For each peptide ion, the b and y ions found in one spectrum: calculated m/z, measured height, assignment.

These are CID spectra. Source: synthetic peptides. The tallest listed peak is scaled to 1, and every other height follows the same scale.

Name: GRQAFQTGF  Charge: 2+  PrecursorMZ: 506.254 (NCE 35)
166.086|0.26 y1
214.130|0.03 b2
223.108|0.34 y2
324.155|0.53 y3
342.188|0.05 b3
395.204|0.06 b7++
413.226|0.31 b4
423.714|0.58 b8++
452.214|0.33 y4
560.294|0.60 b5
599.282|0.18 y5
670.320|0.02 y6
688.353|1.00 b6
789.400|0.56 b7
798.378|0.05 y7
846.422|0.39 b8

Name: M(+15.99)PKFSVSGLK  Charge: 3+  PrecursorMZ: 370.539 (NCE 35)
130.602|0.01 y2++
147.113|0.03 y1
159.113|0.01 y3++
187.099|0.01 b3++
202.629|0.19 y4++
252.163|0.04 y5++
260.197|0.03 y2
295.679|0.05 y6++
304.149|0.04 b5++
317.218|0.20 y3
353.683|0.16 b6++
397.199|0.05 b7++
404.250|1.00 y4
425.710|0.01 b8++
433.261|0.02 y8++
482.252|0.16 b9++
503.319|0.08 y5
520.259|0.02 b4
590.351|0.03 y6
607.291|0.08 b5
706.359|0.05 b6

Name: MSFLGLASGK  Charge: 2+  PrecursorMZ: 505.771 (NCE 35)
204.134|0.03 y2
219.080|0.20 b2
291.166|0.11 y3
362.203|0.14 y4
366.148|0.20 b3
396.734|0.13 y8++
440.250|0.02 y9++
475.287|0.11 y5
479.232|0.26 b4
532.309|1.00 y6
536.254|0.03 b5
645.393|0.38 y7
649.338|0.06 b6
720.375|0.06 b7
792.461|0.63 y8
807.407|0.03 b8
879.493|0.35 y9

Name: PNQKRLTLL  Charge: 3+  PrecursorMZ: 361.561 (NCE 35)
132.102|0.14 y1
212.103|0.02 b2
245.186|0.01 y2
308.213|0.17 y5++
340.162|0.04 b3
346.234|0.36 y3
369.224|0.01 b6++
419.748|0.03 b7++
436.290|0.01 y7++
459.318|0.01 y4
468.257|0.10 b4
476.290|1.00 b8++
493.311|0.06 y8++

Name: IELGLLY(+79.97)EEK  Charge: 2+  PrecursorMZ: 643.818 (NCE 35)
243.134|0.43 b2
276.155|0.06 y2
356.218|0.19 b3
381.159|0.02 y5++
405.198|0.07 y3
413.239|0.15 b4
437.702|0.03 y6++
466.212|0.07 y7++
522.754|0.55 y8++
526.324|0.33 b5
587.276|0.25 y9++
648.228|0.02 y4
761.312|0.65 y5
874.396|0.19 y6
882.437|0.07 b7
931.417|0.74 y7
1011.480|0.11 b8
1044.501|1.00 y8
1140.522|0.13 b9
1173.544|0.05 y9

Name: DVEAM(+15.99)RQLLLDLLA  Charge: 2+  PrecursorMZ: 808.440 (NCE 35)
431.250|0.02 y4
536.776|0.02 b9++
544.334|0.03 y5
593.318|0.04 b10++
636.871|0.02 y11++
650.832|0.40 b11++
657.418|0.04 y6
701.392|0.02 y12++
707.374|1.00 b12++
718.319|0.02 b6
750.926|0.07 y13++
763.916|0.57 b13++
770.502|0.03 y7
959.461|0.04 b8
1072.546|0.09 b9
1185.630|0.13 b10
1300.657|0.05 b11
1413.741|0.02 b12

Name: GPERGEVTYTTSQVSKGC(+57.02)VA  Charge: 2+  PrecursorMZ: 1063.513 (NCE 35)
440.225|0.07 b4
497.247|0.05 b5
534.270|0.17 y5
621.302|0.43 y6
626.289|0.33 b6
639.802|0.02 b12++
701.338|0.05 y13++
703.831|0.03 b13++
720.371|0.14 y7
725.358|0.36 b7
753.365|0.06 b14++
796.881|0.03 b15++
815.393|0.02 y15++
826.405|0.20 b8
843.904|0.02 y16++
848.429|0.09 y8
860.929|0.15 b16++
889.439|0.28 b17++
921.954|0.28 y17++
935.461|0.18 y9
969.455|0.46 b18++
986.476|0.11 y18++
989.469|0.55 b9
1018.989|0.93 b19++
1035.002|0.01 y19++
1036.509|0.29 y10
1090.516|0.23 b10
1137.557|0.30 y11
1191.564|0.28 b11
1278.596|0.17 b12
1300.620|0.13 y12
1401.668|0.22 y13
1406.655|0.46 b13
1500.736|0.11 y14
1505.723|1.00 b14
1592.755|0.23 b15
1629.779|0.01 y15
1686.800|0.07 y16
1720.850|0.09 b16

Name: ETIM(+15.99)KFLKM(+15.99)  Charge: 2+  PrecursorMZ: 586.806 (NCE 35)
166.053|0.02 y1
231.098|0.01 b2
294.148|0.08 y2
310.160|0.02 b5++
344.182|0.01 b3
383.694|0.02 b6++
407.232|0.05 y3
415.219|0.04 y6++
440.236|0.03 b7++
471.761|0.17 y7++
491.217|0.04 b4
504.283|0.09 b8++
522.285|0.14 y8++
554.301|1.00 y4
619.312|0.02 b5
682.396|0.08 y5
766.380|0.04 b6
829.431|0.07 y6
879.464|0.11 b7
942.515|0.02 y7
1007.559|0.12 b8

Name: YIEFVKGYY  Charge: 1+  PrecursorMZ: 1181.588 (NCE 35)
406.197|0.06 b3
530.261|0.27 y4
553.266|0.15 b4
629.329|0.08 y5
652.334|0.26 b5
776.398|0.09 y6
780.429|0.06 b6
837.451|0.30 b7
905.440|0.07 y7
1000.514|1.00 b8
1018.524|0.12 y8

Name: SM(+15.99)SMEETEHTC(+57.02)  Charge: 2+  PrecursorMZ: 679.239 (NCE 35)
235.075|0.29 b2
280.096|0.10 y2
322.107|0.14 b3
388.648|0.01 y6++
417.155|0.21 y3
453.147|0.08 b4
518.689|0.02 y8++
539.694|0.03 b9++
546.198|0.20 y4
562.205|0.02 y9++
582.190|0.19 b5
590.218|0.10 b10++
635.723|0.07 y10++
647.245|1.00 y5
711.232|0.13 b6
776.288|0.52 y6
812.280|0.06 b7
905.331|0.62 y7
941.323|0.06 b8
1036.371|0.24 y8
1078.382|0.14 b9
1123.403|0.99 y9
1179.429|0.19 b10

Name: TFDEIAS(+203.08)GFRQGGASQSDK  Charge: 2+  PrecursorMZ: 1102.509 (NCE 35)
349.172|0.08 y3
364.150|0.02 b3
477.230|0.07 y4
493.193|0.15 b4
564.262|0.21 y5
590.789|0.01 y11++
606.277|0.09 b5
619.300|0.03 y12++
635.299|0.10 y6
677.314|0.14 b6
692.321|0.17 y7
728.341|0.07 b11++
749.342|0.14 y8
764.355|0.08 y13++
785.363|0.05 b13++
799.874|0.11 y14++
820.881|0.13 b14++
856.416|0.29 y15++
877.401|0.38 y9
920.937|1.00 y16++
928.427|0.74 b16++
967.425|0.06 b7
978.451|0.82 y17++
1029.456|0.06 b18++
1033.502|0.29 y10
1051.985|0.09 y18++
1180.571|0.15 y11
1237.592|0.42 y12
1327.616|0.12 b10
1455.675|0.10 b11
1512.697|0.06 b12
1527.703|0.20 y13
1569.718|0.04 b13
1598.740|0.13 y14
1640.755|0.13 b14
1727.787|0.01 b15
1855.846|0.52 b16
1942.878|0.04 b17